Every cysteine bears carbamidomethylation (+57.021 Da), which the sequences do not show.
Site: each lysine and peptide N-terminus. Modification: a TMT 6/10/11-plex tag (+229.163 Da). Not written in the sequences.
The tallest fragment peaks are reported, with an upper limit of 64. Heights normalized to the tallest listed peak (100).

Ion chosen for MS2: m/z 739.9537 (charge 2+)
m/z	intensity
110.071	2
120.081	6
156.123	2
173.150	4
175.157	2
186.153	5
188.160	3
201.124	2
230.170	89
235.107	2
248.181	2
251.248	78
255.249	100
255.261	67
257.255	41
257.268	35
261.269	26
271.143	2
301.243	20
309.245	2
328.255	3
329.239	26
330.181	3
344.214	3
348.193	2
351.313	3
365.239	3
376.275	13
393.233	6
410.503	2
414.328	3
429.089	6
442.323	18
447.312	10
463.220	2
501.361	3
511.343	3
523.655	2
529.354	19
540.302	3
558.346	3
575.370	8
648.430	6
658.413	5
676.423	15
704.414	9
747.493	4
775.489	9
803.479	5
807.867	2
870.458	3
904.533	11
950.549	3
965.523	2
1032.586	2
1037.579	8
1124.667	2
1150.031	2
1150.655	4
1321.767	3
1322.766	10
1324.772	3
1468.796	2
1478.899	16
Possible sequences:
#1 VLSFVEQAK	near certain
Elemental formula: C63[13C]8H117N13[15N]2O18
Calculated monoisotopic mass: 1477.8910 Da
Error: +1.2 ppm
Protein match: Aldehyde dehydrogenase 9 family, member A1b (A0A3Q2CZ46)
Position in protein: 358-366
Measured neutral mass: 1477.893 Da
Stretches of unproven order: none
Peaks accounted for:
- 376.28: y1 +K
- 447.31: y2 +A
- 575.37: y3 +Q
- 704.41: y4 +E
- 803.48: y5 +V
- 950.55: y6 +F
- 1037.58: y7 +S
- 1150.66: y8 +L
- 329.24: b1 +V
- 442.32: b2 +L
- 529.35: b3 +S
- 676.42: b4 +F
- 775.49: b5 +V
- 904.53: b6 +E
- 1032.59: b7 +Q
- 558.35: y3-NH3
- 511.34: b3-H2O
- 658.41: b4-H2O
- 301.24: a1
- 414.33: a2
- 501.36: a3
- 648.43: a4
- 747.49: a5
- 1478.90: precursor
- 330.18: internal-LSF-H2O
- 348.19: internal-LSF
- 463.22: internal-SFVE
- 120.08: Imm-F
- 230.17: cleaved tag

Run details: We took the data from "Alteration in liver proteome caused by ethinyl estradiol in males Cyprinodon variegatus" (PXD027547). Material from Cyprinodon variegatus was analysed. Conditions of this sample: run type: fraction series; material: liver; sex: male; TMT mix: 5 ethinyl estradiol 100 ng/L pools and 5 solvent control (DMSO) pools; time: 7 days exposure. Peptides were produced with trypsin as the protease. What were the spectra measured on? LTQ Orbitrap Elite.